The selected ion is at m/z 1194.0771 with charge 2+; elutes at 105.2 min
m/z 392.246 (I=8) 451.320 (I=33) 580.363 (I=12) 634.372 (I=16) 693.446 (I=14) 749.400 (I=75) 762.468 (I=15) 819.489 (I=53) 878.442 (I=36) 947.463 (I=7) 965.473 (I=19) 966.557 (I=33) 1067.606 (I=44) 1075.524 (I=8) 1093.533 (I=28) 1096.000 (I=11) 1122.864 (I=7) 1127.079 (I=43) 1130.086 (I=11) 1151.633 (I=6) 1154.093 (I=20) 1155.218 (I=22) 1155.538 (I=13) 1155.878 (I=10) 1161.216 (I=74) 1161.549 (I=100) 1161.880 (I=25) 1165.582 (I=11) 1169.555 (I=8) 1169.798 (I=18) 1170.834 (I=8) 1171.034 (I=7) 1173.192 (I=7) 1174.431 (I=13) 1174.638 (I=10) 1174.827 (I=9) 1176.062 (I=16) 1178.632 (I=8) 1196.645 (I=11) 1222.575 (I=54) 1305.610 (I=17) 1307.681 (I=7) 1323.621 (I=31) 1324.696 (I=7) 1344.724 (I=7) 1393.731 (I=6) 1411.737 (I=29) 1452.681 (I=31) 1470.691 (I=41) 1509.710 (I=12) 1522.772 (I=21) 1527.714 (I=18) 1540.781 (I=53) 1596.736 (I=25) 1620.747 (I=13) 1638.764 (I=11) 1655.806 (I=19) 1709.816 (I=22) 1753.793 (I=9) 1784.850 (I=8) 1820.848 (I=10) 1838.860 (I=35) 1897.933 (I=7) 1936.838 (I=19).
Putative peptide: (tmtpro)-SLEDESQETFGS(ph)LEK(tmtpro) (99%)
Mods: a TMTpro tag on the N-terminus, phosphorylation on S12 and a TMTpro tag on K15
Formula: C87[13C]14H162N19[15N]4O40P
Precursor error: -1.7 ppm
Bond coverage: 13 of 14
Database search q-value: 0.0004
Taxon: Mus musculus
Neutral mass: 2386.140 Da
Marked peaks: b1 (392.246), y1 (451.320), y2 (580.363), b3 (634.372), y3 (693.446), b4 (749.400), y4-98 (762.468), y5-98 (819.489), b5 (878.442), b6-18 (947.463), b6 (965.473), y6-98 (966.557), y7-98 (1067.606), b7-18 (1075.524), b7 (1093.533), y7 (1165.582), y8-98 (1196.645), b8 (1222.575), b9-18 (1305.610), b9 (1323.621), y9-98 (1324.696), y10-98 (1411.737), b10-18 (1452.681), b10 (1470.691), y10 (1509.710), b11 (1527.714), y11-98 (1540.781), b12-98 (1596.736), y11-18 (1620.747), y11 (1638.764), y12-98 (1655.806), b13-98 (1709.816), y12 (1753.793), y13-98 (1784.850), b14-98 (1838.860), y14-98 (1897.933), b14 (1936.838)

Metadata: Taxon: Mus musculus. Sample conditions: material: bone marrow-derived macrophages. Protein cleavage by trypsin. Fragmentation was carried out by CID, with Orbitrap Eclipse as the instrument.